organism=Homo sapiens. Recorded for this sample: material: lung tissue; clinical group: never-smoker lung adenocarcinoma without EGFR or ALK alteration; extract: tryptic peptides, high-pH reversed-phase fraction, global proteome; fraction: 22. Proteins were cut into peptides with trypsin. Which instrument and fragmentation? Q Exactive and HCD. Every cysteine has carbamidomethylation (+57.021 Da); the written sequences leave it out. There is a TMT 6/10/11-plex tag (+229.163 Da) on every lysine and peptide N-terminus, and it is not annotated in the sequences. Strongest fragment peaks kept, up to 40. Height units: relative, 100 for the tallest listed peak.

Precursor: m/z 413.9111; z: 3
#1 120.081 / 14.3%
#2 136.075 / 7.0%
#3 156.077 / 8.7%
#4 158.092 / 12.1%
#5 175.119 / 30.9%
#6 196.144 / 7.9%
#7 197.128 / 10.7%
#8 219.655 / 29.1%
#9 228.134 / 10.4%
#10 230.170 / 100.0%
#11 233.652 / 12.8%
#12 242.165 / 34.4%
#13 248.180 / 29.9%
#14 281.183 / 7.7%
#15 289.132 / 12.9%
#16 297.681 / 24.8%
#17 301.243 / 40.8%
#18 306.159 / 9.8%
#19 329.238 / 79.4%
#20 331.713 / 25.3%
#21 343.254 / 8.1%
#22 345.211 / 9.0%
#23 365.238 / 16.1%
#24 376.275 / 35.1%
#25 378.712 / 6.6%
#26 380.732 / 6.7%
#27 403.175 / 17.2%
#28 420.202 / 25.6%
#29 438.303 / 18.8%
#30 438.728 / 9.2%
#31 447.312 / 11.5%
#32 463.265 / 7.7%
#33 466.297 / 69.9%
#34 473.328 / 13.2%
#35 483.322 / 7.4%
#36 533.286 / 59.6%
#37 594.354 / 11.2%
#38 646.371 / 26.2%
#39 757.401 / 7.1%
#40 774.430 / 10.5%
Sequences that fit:
1. VHQILNMR - 0.99
Formula: C51[13C]4H95N16[15N]O13S | Mass error: -0.5 ppm | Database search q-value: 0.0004 | From protein: Beta-catenin-like protein 1 (CTNNBL1, Q8WYA6) | Protein positions: 515-522 | Protein's organism: Homo sapiens
Annotated peaks: [(175.119, "y1 +R"), (306.159, "y2 +M"), (420.202, "y3 +N"), (533.286, "y4 +L"), (646.371, "y5 +I"), (774.430, "y6 +Q"), (329.238, "b1 +V"), (466.297, "b2 +H"), (233.652, "b2++"), (594.354, "b3 +Q"), (297.681, "b3++"), (158.092, "y1-NH3"), (289.132, "y2-NH3"), (403.175, "y3-NH3"), (757.401, "y6-NH3"), (301.243, "a1"), (438.303, "a2"), (228.134, "internal LN"), (230.170, "intact tag")]